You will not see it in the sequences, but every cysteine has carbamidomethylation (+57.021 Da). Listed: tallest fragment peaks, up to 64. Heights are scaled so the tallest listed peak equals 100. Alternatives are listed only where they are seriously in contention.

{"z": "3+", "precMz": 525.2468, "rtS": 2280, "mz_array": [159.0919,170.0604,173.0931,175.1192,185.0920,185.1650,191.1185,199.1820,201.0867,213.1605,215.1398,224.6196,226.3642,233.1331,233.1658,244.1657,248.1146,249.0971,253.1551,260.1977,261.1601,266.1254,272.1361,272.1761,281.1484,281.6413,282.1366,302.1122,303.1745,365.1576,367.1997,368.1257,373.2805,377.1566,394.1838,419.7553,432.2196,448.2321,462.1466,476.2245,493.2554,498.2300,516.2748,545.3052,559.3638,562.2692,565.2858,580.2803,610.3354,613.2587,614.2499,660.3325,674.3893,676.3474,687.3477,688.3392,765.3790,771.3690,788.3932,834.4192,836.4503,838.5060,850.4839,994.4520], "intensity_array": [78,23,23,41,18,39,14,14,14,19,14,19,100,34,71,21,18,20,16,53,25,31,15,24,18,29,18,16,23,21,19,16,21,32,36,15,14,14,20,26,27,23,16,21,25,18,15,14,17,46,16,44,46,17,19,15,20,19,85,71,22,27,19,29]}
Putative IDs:
1. QHQVSCCDWLLK (firm, 99%)
Chemical formula: C67H104N20O20S2
Error: +0.5 ppm
Share of listed intensity explained: 35%
Bonds covered: 9 of 11
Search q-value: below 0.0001
Organism: Homo sapiens
Neutral mass: 1572.719 Da
Identified fragments: 159.0919 (immonium W) | 248.1146 (b2-H2O) | 249.0971 (b2-NH3) | 260.1977 (y2) | 266.1254 (b2) | 281.6413 (b5-H2O 2+) | 282.1366 (b5-NH3 2+) | 373.2805 (y3) | 377.1566 (b3-NH3) | 394.1838 (b3) | 462.1466 (int CDW) | 476.2245 (b4-NH3) | 493.2554 (b4) | 559.3638 (y4) | 562.2692 (b5-H2O) | 580.2803 (b5) | 674.3893 (y5) | 834.4192 (y6) | 994.4520 (y7)

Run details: The sample originates from Homo sapiens. Pan-14-3-3 antibody immunoprecipitation from 1 mg lysate on protein A/G magnetic beads, on-bead trypsin digestion, C18 desalting; nanoLC C18 50 cm, 68 min gradient, Orbitrap Exploris 480, DDA HCD positive mode. The sample: strain: MCF7; material: cells; extract: pan-14-3-3 immunoprecipitation. Proteins were subjected to digestion with trypsin. Instrument = Orbitrap Exploris 480; fragmentation = HCD.